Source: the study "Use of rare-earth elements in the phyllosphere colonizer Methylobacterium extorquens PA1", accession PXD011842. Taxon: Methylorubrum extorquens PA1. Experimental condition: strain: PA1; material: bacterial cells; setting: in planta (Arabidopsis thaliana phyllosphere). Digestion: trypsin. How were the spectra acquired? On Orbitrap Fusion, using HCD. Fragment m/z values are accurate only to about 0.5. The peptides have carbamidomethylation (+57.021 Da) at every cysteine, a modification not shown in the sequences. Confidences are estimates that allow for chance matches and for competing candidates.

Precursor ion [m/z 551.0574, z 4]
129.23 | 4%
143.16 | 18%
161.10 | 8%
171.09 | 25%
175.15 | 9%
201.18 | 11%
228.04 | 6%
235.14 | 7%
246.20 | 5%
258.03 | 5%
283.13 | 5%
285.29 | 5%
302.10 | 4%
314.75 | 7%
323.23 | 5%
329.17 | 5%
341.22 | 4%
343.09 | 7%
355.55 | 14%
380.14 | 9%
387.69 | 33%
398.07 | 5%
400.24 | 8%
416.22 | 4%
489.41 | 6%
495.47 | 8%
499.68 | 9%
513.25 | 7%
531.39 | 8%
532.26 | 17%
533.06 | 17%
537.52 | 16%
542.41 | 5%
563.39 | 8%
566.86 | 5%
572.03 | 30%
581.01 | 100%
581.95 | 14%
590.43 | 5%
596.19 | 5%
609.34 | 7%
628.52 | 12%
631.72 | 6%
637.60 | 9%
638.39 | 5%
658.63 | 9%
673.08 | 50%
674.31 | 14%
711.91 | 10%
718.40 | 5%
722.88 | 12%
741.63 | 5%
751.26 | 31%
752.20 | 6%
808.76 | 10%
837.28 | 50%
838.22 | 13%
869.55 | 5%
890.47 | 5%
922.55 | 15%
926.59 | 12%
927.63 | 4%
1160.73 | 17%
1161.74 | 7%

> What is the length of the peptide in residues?
Length: 22 residues.

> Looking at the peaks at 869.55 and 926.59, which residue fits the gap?
Spacing 57.04 -> glycine (G), residue mass 57.02.

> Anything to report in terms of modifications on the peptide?
No, none.

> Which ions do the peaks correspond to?
a2+ = 143.16; b2+ = 171.09; y1+ = 175.15; y5++ = 314.75; b4-H2O+ = 341.22; b5+ = 416.22; y4+ = 531.39; y9++ = 532.26; y10++ = 581.01; y5+ or y11-H2O++ = 628.52; y11++ = 637.60; y12++ = 673.08; y13++ or b16-NH3++ = 722.88; y14++ = 751.26; y15++ = 808.76; y16++ = 837.28; y7+ = 869.55; y8+ = 926.59; y8+ M+1 = 927.63; y10+ = 1160.73; y10+ M+1 = 1161.74

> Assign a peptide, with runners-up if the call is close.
{"LGSTGIGDGVAIPHGKLPQLDR": "high"}

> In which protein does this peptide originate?
PTS IIA-like nitrogen regulatory protein PtsN (ptsN, A0A1P8QU14), residues 54 to 75 (shared; other genes: 1).